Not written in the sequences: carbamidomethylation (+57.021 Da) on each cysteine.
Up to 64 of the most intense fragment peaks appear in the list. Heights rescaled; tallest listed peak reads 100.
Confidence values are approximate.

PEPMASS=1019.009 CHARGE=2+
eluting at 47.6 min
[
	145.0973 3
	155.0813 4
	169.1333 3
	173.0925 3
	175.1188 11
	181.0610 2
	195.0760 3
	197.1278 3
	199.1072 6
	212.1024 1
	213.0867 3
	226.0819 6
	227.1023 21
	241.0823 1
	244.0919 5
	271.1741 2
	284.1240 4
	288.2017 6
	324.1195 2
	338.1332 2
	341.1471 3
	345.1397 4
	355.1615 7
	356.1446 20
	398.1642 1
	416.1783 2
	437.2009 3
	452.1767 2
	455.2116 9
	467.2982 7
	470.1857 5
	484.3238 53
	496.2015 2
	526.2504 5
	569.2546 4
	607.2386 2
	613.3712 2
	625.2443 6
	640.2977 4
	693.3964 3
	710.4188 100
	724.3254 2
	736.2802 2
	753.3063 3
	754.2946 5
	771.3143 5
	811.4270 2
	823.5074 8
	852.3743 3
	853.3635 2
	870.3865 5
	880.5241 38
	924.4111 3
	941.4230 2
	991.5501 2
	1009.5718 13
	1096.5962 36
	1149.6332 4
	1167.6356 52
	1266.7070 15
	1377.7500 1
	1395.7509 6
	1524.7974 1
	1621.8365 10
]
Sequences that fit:
1. ATENPEQ[Deamidated]VASEGLPEPVLR (99%)
Monoisotopic mass: 2036.0062 Da | Bonds covered: 15 of 18 | Protein's organism: Homo sapiens | Observed mass: 2036.003 Da
Fragment ions:
[
	145.0973 3 "a2"
	155.0813 4 "b2-H2O"
	169.1333 3 "internal-PV-CO"
	173.0925 3 "b2"
	175.1188 11 "y1"
	181.0610 2 "n/a"
	195.0760 3 "n/a"
	197.1278 3 "internal-PV"
	199.1072 6 "internal-PE-CO"
	212.1024 1 "internal-NP"
	213.0867 3 "n/a"
	226.0819 6 "internal-EN-H2O"
	227.1023 21 "internal-PE"
	241.0823 1 "n/a"
	244.0919 5 "internal-EN"
	271.1741 2 "y2-NH3"
	284.1240 4 "b3-H2O"
	288.2017 6 "y2"
	324.1195 2 "n/a"
	338.1332 2 "internal-PEQ[Deamidated]-H2O"
	341.1471 3 "internal-ENP"
	345.1397 4 "internal-TEN"
	355.1615 7 "n/a"
	356.1446 20 "internal-PEQ[Deamidated]"
	398.1642 1 "b4-H2O"
	416.1783 2 "b4"
	437.2009 3 "n/a"
	452.1767 2 "n/a"
	455.2116 9 "internal-PEQ[Deamidated]V"
	467.2982 7 "y4-NH3"
	470.1857 5 "internal-ENPE"
	484.3238 53 "y4"
	496.2015 2 "b5-NH3"
	526.2504 5 "internal-PEQ[Deamidated]VA"
	569.2546 4 "n/a"
	607.2386 2 "n/a"
	613.3712 2 "y5"
	625.2443 6 "b6-NH3"
	640.2977 4 "n/a"
	693.3964 3 "y6-NH3"
	710.4188 100 "y6"
	724.3254 2 "n/a"
	736.2802 2 "n/a"
	753.3063 3 "b7-H2O"
	754.2946 5 "b7-NH3"
	771.3143 5 "b7"
	811.4270 2 "y15++"
	823.5074 8 "y7"
	852.3743 3 "b8-H2O"
	853.3635 2 "b8-NH3"
	870.3865 5 "b8"
	880.5241 38 "y8"
	924.4111 3 "b9-NH3"
	941.4230 2 "b9"
	991.5501 2 "y9-H2O"
	1009.5718 13 "y9"
	1096.5962 36 "y10"
	1149.6332 4 "y11-H2O"
	1167.6356 52 "y11"
	1266.7070 15 "y12"
	1377.7500 1 "y13-H2O"
	1395.7509 6 "y13"
	1524.7974 1 "y14"
	1621.8365 10 "y15"
]

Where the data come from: Species sampled: Homo sapiens. Digestion enzyme: trypsin. Tandem mass spectra were obtained by HCD.